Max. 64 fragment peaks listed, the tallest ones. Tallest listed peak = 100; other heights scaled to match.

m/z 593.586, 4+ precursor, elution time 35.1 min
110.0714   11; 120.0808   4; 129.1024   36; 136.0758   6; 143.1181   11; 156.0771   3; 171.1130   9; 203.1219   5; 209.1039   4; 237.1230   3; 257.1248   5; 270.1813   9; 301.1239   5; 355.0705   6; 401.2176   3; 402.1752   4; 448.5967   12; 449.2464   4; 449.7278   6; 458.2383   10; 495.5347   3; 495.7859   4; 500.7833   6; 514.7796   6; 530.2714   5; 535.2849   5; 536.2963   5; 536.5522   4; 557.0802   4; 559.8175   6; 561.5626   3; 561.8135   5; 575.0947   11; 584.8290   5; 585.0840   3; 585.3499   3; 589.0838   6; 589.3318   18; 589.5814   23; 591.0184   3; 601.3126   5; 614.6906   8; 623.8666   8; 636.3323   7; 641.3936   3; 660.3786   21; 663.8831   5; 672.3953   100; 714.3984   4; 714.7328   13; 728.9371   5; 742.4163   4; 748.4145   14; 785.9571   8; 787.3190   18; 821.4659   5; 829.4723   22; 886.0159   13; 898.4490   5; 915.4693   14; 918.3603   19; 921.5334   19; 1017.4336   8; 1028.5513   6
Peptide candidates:
1. KTYHALSNLPKARAALTSARTT (confidence 0.99)
Elemental formula: C103H175N33O31; Calculated mass: 2370.3132 Da; Share of listed intensity explained: 69%; Backbone bonds with an ion: 13 of 21; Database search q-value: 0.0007; Protein's organism: Homo sapiens; Measured neutral mass: 2370.315 Da; Residues the ladder does not order: A12-L16, S18-T22
Fragment matches: {"y13^2": 672.3953, "p-NH3^4+i": 589.5814, "y16^2": 829.4723, "y19^3": 660.3786, "y18^2": 921.5334, "p-NH3^4": 589.3318, "y21^3": 748.4145, "b8": 915.4693, "y17^2": 886.0159, "y20^3": 714.7328, "y13^3": 448.5967, "H immonium": 110.0714, "b8^2": 458.2383, "y12^2": 623.8666, "y18^3": 614.6906, "y15^2": 785.9571, "y6": 636.3323, "Y immonium": 136.0758, "p-H2O^4": 589.0838, "b9^2": 514.7796, "y11^2": 559.8175, "b9": 1028.5513, "b8-NH3^2": 449.7278, "b5": 601.3126, "y14^2": 728.9371, "y5": 535.2849, "b4-NH3^2": 257.1248, "y21^4+i": 561.8135, "b4": 530.2714, "y13-NH3^2": 663.8831, "b8-NH3": 898.4490, "int(HA)": 209.1039, "int(TYH)": 402.1752, "y19^4+i": 495.7859, "b6": 714.3984, "y19^4": 495.5347, "y17^3": 591.0184, "b7^2": 401.2176, "y21^4": 561.5626}
Probably co-isolated: GIVMDSGDGVTH, charge 2, m/z 594.27; its peaks: y1 156.0771, b2 171.1130, b3 270.1813, y8 787.3190, y9 918.3603, y10 1017.4336

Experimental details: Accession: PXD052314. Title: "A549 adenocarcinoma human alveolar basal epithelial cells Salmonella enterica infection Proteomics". The study's record names Escherichia coli and Homo sapiens. The sample: strain: A549; material: cells. The workflow contained no protease digestion step. Instrument and fragmentation method: Orbitrap Exploris 480, HCD.